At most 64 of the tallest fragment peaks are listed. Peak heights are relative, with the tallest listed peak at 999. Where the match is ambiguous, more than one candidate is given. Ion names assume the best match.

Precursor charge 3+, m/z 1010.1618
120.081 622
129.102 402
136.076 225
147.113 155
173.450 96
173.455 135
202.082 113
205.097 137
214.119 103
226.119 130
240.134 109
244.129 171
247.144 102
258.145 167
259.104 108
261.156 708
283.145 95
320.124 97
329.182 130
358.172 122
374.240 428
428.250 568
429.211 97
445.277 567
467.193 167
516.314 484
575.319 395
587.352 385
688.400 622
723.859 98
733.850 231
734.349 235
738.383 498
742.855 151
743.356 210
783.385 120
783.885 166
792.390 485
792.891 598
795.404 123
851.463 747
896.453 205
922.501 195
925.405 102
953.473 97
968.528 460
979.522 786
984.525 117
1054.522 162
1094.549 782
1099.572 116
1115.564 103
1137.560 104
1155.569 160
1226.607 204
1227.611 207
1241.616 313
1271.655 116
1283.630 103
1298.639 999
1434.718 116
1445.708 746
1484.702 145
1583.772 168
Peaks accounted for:
147.113 y1 +K
261.156 y2 +N
374.240 y3 +I
445.277 y4 +A
516.314 y5 +A
587.352 y6 +A
688.400 y7 +T
851.463 y8 +Y
922.501 y9 +A
979.522 y10 +G
1094.549 y11 +D
1241.616 y12 +F
1298.639 y13 +G
1445.708 y14 +F
258.145 b2 +KE
329.182 b3 +A
428.250 b4 +V
575.319 b5 +F
738.383 b6 +Y
795.404 b7 +G
896.453 b8 +T
953.473 b9 +G
1054.522 b10 +T
1155.569 b11 +T
1226.607 b12 +A
1283.630 b13 +G
1484.702 b15 +SN
742.855 b15^2
1583.772 b16 +V
792.390 b16^2
129.102 y1-H2O
244.129 y2-NH3
240.134 b2-H2O
1137.560 b11-H2O
733.850 b15-H2O^2
783.385 b16-H2O^2
202.082 int SN
205.097 int FG
214.119 int NV
247.144 int VF
259.104 int GSN
320.124 int GFD
358.172 int GSNV
467.193 int FGFD
120.081 F immonium
136.076 Y immonium
734.349 b15-H2O^2 M+1
743.356 b15^2 M+1
783.885 b16-H2O^2 M+1
792.891 b16^2 M+1
1227.611 b12 M+1
Leading candidate: KEAVFYGTGTTAGSNVFGFDGAYTAAAINK (confident, 99%)
Modifications: none
Molecular formula: C137H202N34O44
Calculated monoisotopic mass: 3027.4614 Da
Bonds covered: 27 of 29
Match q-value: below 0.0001
From protein: Outer membrane porin (SMUL_0926, A0AA86AMI0)
Position in protein: 198-227
Species: Sulfurospirillum multivorans
Observed mass: 3027.464 Da

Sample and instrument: Organisms in this study: Sulfurospirillum multivorans and Sulfurospirillum cavolei NBRC 109482. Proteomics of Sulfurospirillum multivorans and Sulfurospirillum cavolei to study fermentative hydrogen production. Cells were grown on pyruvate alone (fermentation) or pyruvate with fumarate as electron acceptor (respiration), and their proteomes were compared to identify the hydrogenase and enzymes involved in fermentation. Sample details: material: cells; extract: crude extract, short SDS gel cleanup. Digested with trypsin. Instrument = Orbitrap Fusion; fragmentation = HCD.